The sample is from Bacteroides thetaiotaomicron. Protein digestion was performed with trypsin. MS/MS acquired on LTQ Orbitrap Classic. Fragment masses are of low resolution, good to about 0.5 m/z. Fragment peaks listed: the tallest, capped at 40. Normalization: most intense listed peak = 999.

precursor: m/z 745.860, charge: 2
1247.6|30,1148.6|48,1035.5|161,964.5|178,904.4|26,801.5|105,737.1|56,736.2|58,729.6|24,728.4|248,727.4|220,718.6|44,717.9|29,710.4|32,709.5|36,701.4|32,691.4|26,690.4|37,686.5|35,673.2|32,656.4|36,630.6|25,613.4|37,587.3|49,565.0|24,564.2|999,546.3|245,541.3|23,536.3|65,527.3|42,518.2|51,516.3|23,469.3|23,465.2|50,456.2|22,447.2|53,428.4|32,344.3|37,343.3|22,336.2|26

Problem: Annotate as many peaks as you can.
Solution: y5 (587.3); y6 (686.5); y7 (801.5); y8 (964.5); y9 (1035.5); y10 (1148.6); b3 (343.3); b4 (456.2); b5 (527.3); b6 (690.4); b8 (904.4); b11 (1247.6); a4 (428.4)

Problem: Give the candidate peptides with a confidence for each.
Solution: VNEIAYDVDNNPK, 0.99

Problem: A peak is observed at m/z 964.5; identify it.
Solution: m/z 964.5 is labelled y8, which refers to the last 8 residues (YDVDNNPK), charge 1+.

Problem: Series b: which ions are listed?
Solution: b3, b4, b5, b6, b8 and b11.